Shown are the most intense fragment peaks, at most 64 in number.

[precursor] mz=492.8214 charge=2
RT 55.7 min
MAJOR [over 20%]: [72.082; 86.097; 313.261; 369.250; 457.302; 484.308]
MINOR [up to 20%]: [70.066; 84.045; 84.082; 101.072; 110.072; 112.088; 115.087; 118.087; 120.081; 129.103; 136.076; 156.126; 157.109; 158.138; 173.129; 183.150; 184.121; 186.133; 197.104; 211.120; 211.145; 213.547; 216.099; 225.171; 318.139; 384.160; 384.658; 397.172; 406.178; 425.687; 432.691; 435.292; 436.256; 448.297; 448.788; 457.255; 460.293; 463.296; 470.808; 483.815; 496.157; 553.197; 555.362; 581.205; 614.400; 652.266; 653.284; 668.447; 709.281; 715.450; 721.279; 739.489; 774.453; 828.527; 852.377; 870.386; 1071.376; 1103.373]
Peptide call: RLTALLARA
Estimated probability: 99%
PTMs: none
Calculated monoisotopic mass: 983.6240 Da
Precursor error: +4.3 ppm
Backbone bonds with an ion: 7 of 8
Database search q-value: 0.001
Protein: Uncharacterized aarF domain-containing protein kinase 5 (ADCK5, Q3MIX3)
Position in protein: 553-561
Taxon: Homo sapiens
Marked peaks:
y6	614.400
y7	715.450
y8	828.527
b5	555.362
b6	668.447
b7	739.489
b8 2+	448.297
p-H2O 2+	483.815
p-NH3 2+	484.308
internal ALLA	369.250
immonium L/I	86.097
immonium R-NH3	112.088

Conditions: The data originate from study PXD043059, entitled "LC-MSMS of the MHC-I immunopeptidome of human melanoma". The sample was obtained from Homo sapiens. The peptides were not produced by a protease digestion step. The spectra were recorded on orbitrap.